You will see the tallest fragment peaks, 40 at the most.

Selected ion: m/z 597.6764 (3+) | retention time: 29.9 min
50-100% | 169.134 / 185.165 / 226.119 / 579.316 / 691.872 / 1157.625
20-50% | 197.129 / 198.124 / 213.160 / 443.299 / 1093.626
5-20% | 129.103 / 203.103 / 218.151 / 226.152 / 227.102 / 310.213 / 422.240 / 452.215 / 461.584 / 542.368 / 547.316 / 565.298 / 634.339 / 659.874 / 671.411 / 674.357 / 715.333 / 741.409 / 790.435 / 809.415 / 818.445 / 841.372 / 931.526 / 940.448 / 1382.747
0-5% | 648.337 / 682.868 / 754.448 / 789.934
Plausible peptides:
- VLPVPQPEIM(+15.99)EVPKAK (99%)
Molecular formula: C82H139N19O23S | Calculated mass: 1790.0012 Da | Share of listed intensity explained: 92% | Bond coverage: 10 of 15 | From protein: Beta-casein (CSN2, P05814) | Protein positions: 90-105 | Measured neutral mass: 1790.007 Da | Residues whose order the peaks leave open: V1-L2, P5-Q6, P7-E8, P13-K14, A15-K16
Assigned peaks: 129.103 (y1-H2O), 169.134 (int(PV-CO)), 185.165 (a2), 197.129 (int(PV)), 198.124 (int(PQ-CO)), 213.160 (b2), 218.151 (y2), 226.119 (int(PQ)), 227.102 (int(PE)), 310.213 (b3), 422.240 (int(PVPQ)), 443.299 (y4), 452.215 (int(PQPE)), 542.368 (y5), 547.316 (y10-CH4SO++), 565.298 (int(PQPEI)), 579.316 (y10++), 634.339 (y11-H2O++), 648.337 (int(PVPQPE)), 659.874 (y12-CH4SO++), 671.411 (y6), 682.868 (y12-H2O++), 691.872 (y12++), 715.333 (int(PEIM(+15.99)EV)), 741.409 (y13++), 754.448 (y7-CH4SO), 789.934 (y14++), 790.435 (y14++ isotope), 818.445 (y7), 931.526 (y8), 1093.626 (y10-CH4SO), 1157.625 (y10), 1382.747 (y12)

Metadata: The sample analysed here came from Homo sapiens. The study asks whether peptides from dietary cow's milk proteins pass into human breast milk. Breast milk from mothers drinking a cup of bovine milk daily was compared, in blinded assays, with milk from mothers on a strict dairy-free diet, using LC-MS/MS peptide identification alongside Western blot and ELISA. Experimental condition: material: breast milk. The experiment used HCD for fragmentation.